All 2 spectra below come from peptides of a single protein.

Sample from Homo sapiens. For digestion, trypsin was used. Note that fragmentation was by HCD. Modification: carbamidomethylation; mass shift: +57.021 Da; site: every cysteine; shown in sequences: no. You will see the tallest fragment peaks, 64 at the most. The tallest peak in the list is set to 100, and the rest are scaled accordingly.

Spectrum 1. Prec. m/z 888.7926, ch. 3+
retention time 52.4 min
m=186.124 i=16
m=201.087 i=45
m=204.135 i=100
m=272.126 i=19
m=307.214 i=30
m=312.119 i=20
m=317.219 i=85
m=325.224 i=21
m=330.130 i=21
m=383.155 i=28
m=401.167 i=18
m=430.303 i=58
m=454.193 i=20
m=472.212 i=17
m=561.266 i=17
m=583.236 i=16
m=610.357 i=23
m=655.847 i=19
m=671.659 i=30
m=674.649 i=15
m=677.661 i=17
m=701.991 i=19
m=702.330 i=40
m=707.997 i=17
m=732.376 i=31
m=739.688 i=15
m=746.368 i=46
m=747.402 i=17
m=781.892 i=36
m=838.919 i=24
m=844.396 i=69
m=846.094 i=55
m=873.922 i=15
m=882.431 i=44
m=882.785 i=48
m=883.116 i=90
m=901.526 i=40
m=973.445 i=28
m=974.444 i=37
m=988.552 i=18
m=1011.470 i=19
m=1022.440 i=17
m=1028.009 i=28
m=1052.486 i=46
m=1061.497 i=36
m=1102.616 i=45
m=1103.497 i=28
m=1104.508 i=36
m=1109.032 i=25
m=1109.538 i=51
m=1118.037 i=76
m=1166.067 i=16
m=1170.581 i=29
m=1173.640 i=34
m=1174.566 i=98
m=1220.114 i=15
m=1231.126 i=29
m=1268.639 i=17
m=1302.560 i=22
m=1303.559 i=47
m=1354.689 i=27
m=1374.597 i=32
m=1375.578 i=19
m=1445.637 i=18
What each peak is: 204.135 (y2 +GK); 317.219 (y3 +I); 430.303 (y4 +I); 901.526 (y8); 988.552 (y9 +S); 1173.640 (y11 +AN); 655.847 (y12++ +H); 1028.009 (y19++); 1170.581 (y22++ +GEV); 1220.114 (y23++ +V); 1268.639 (y24++ +P); 846.094 (y24+++); 325.224 (b3 +KPV); 610.357 (b6 +GEV); 1354.689 (b13); 746.368 (b14++ +H); 781.892 (b15++ +A); 838.919 (b16++ +N); 882.431 (b17++ +S); 1061.497 (b20++ +PCT); 1118.037 (b21++ +I); 1174.566 (b22++ +I); 1231.126 (b23++ +I); 186.124 (y2-H2O); 307.214 (b3-H2O); 873.922 (b17-NH3++); 1052.486 (b20-H2O++); 1109.032 (b21-H2O++); 1109.538 (b21-NH3++); 1166.067 (b22-NH3++); 882.785 (p-H2O+++); 883.116 (p-NH3+++)
Top hit: KPVGEVHSQFSTGHANSPCTIIIGK 0.99

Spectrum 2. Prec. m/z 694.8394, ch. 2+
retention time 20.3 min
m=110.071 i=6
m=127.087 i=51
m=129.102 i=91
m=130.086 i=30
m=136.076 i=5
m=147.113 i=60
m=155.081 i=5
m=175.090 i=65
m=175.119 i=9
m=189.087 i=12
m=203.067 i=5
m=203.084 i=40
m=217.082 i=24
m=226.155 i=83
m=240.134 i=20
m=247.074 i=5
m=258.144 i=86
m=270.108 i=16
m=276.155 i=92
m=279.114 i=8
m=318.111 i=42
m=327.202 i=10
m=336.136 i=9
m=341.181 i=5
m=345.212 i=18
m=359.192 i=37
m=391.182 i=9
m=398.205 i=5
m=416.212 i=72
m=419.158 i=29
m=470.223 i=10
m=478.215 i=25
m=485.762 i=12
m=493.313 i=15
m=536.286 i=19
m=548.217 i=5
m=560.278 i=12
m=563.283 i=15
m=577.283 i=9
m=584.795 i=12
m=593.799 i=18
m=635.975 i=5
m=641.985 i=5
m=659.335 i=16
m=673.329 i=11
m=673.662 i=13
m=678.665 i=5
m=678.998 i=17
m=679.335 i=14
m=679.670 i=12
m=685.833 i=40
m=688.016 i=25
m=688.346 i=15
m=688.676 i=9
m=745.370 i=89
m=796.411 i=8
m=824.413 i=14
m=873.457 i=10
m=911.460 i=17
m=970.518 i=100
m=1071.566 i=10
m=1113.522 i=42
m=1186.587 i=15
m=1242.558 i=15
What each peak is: 147.113 (y1 +K); 276.155 (y2 +E); 391.182 (y3 +D); 478.215 (y4 +S); 577.283 (y5 +V); 745.370 (y7 +PA); 873.457 (y8 +K); 970.518 (y9 +P); 485.762 (y9++); 1071.566 (y10 +T); 536.286 (y10++); 1186.587 (y11 +D); 593.799 (y11++); 203.084 (b2 +AM); 318.111 (b3 +D); 419.158 (b4 +T); 911.460 (b9); 1113.522 (b11 +SD); 1242.558 (b12 +E); 129.102 (y1-H2O); 130.086 (y1-NH3); 258.144 (y2-H2O); 584.795 (y11-H2O++); 175.090 (a2); 685.833 (p-H2O++); 189.087 (internal DT-CO); 203.067 (internal SD); 217.082 (internal DT); 226.155 (internal PK); 247.074 (internal MD); 327.202 (internal TPK); 470.223 (internal PAVSD); 493.313 (internal PKPAV)
Top hit: AMDTPKPAVSDEK 0.99

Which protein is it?
Proliferation marker protein Ki-67 (MKI67, P46013).